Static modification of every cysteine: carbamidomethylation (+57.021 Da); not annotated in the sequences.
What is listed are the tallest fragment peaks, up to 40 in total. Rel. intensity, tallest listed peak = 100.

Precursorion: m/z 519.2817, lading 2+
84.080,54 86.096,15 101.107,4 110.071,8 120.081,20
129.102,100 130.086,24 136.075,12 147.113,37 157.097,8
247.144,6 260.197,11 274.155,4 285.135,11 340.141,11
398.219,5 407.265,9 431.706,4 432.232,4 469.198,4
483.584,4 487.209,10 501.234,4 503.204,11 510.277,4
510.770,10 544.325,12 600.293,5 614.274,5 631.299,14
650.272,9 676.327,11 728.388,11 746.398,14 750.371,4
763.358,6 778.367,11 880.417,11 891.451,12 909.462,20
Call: KYW[Oxidation]HFIK (confidence 90%)
Formula: C53H72N12O10
Share of listed intensity explained: 87%
Source protein: Pyrophosphate--fructose 6-phosphate 1-phosphotransferase (pfp, A0A2M8TLD3)
Neutral mass: 1036.549 Da
Residues the ladder does not order: none
Ion assignments:
K-NH3 immonium	84.080
L/I immonium	86.096
a1	101.107
H immonium	110.071
F immonium	120.081
y1-H2O	129.102
y1-NH3	130.086
Y immonium	136.075
y1	147.113
y2	260.197
b2-H2O	274.155
int(HF)	285.135
int(W[Oxidation]H)	340.141
int(HFI)	398.219
y3	407.265
int(W[Oxidation]HF)	487.209
int(YW[Oxidation]H)	503.204
precursor-H2O++	510.277
precursor-NH3++	510.770
y4	544.325
int(W[Oxidation]HFI)	600.293
b4-NH3	614.274
b4	631.299
int(YW[Oxidation]HF)	650.272
y5	746.398
a5	750.371
b5	778.367
b6	891.451
y6	909.462

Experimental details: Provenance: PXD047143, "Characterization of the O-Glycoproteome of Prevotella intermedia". Derived from Prevotella intermedia ATCC 25611 = DSM 20706. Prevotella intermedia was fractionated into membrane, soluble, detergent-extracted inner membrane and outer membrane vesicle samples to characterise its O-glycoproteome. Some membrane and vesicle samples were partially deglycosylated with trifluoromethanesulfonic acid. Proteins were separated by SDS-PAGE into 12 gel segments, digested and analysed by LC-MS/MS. Enzyme used for proteolysis: trypsin. Instrument used: Orbitrap Fusion Lumos. Fragmentation used: HCD.